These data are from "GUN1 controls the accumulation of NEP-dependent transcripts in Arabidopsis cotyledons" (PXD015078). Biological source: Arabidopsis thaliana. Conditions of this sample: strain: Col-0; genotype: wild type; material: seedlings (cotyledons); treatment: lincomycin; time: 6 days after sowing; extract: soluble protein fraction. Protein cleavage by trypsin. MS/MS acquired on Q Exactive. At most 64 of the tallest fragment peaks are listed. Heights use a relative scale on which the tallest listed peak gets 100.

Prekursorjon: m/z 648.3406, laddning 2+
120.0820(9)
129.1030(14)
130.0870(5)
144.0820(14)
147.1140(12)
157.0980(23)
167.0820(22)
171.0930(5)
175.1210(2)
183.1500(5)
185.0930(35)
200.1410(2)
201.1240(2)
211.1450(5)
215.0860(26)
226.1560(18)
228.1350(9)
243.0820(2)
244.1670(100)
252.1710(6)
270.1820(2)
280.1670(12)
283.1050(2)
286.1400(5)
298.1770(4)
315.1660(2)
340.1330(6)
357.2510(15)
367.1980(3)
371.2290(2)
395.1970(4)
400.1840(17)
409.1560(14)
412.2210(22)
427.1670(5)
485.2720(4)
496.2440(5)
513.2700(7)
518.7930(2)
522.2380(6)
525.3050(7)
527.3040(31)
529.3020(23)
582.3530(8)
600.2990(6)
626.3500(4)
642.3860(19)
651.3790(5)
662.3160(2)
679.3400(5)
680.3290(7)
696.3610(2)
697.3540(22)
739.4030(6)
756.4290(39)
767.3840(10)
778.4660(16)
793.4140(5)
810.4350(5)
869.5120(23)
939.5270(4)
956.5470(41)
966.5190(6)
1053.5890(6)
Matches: {"C[Pyro-carbamidomethyl]VPSLNLGDIPK": "more likely than not"}
Peak assignments: 244.1670 = y2, 956.5470 = y9, 756.4290 = y7, 185.0930 = internal PS, 527.3040 = y10^2, 215.0860 = a2, 157.0980 = internal PS-CO, 529.3020 = y5, 869.5120 = y8, 412.2210 = internal PSLN, 167.0820 = internal PS-H2O, 642.3860 = y6, 226.1560 = y2-H2O, 400.1840 = internal NLGD, 357.2510 = y3, 409.1560 = b4-H2O, 129.1030 = y1-H2O, 147.1140 = y1, 280.1670 = internal PSL-H2O, 767.3840 = b7, 228.1350 = internal LN, 525.3050 = internal PSLNL, 1053.5890 = y10, 522.2380 = b5-H2O, 340.1330 = b3, 739.4030 = y7-NH3, 427.1670 = b4, 183.1500 = internal IP-CO, 130.0870 = y1-NH3, 286.1400 = internal LGD, 211.1450 = internal IP, 939.5270 = y9-NH3, 298.1770 = internal PSL, 200.1410 = internal LN-CO, 201.1240 = internal SL, 518.7930 = y10-NH3^2, 243.0820 = b2, 315.1660 = internal SLN